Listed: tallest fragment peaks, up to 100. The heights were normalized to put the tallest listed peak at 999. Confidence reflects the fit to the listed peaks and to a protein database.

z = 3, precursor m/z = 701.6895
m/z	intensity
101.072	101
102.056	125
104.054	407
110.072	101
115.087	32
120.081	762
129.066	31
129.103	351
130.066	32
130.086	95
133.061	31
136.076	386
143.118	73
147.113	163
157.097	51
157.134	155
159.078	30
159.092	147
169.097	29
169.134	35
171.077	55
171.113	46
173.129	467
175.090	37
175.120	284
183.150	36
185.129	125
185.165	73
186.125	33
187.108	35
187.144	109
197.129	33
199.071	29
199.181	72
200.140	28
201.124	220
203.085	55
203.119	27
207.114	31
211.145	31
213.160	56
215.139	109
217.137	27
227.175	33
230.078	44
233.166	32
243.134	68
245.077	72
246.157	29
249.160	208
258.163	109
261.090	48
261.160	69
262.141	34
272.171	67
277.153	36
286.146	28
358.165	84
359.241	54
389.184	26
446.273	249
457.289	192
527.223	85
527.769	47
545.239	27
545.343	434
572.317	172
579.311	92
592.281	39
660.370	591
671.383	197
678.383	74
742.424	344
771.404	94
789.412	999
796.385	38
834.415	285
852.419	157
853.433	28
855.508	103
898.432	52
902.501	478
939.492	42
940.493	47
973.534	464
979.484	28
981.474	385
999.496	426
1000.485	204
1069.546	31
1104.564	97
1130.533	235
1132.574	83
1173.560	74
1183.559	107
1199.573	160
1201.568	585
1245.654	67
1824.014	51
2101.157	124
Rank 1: ESDGRPPLFMAIEDVSLAR (confidence 99%)
Theoretical neutral mass: 2102.0466 Da; Mass error: +0.0 ppm; Explained intensity: 63%; Bonds covered: 11 of 18; Protein: Uncharacterized protein (Tb09.211.0690, Q38E88); Position in protein: 288-306; Taxon: Trypanosoma brucei; Precursor neutral mass: 2102.047 Da; Order not fixed by the main ion series: E1-L8
Explained peaks:
mz,ion
102.06,a1
104.05,imm M
120.08,imm F
157.13,internal AI-CO
169.10,internal VS-H2O
173.13,internal SL-CO
175.09,internal MA-CO
175.12,y1
183.15,internal PL-CO
185.13,internal AI
187.11,internal VS
199.07,b2-H2O
201.12,internal SL
203.09,internal MA
211.15,internal PL
215.14,internal IE-CO
233.17,internal LF-CO
243.13,internal IE
245.08,internal ED
246.16,y2
261.16,internal LF
358.17,internal IED
359.24,y3
446.27,y4
527.22,b5-H2O
545.34,y5
592.28,b11-H2O 2+
660.37,y6
771.40,y7-H2O
789.41,y7
834.42,b8-H2O
852.42,b8
902.50,y8
973.53,y9
981.47,b9-H2O
999.50,b9
1130.53,b10
1183.56,b11-H2O
1201.57,b11

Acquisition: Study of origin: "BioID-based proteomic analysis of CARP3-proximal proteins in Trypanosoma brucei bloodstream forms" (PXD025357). Derived from Trypanosoma brucei. Proteins were proteolysed with trypsin. Which instrument? Q Exactive. Note that fragments of known charge are reported as if singly charged.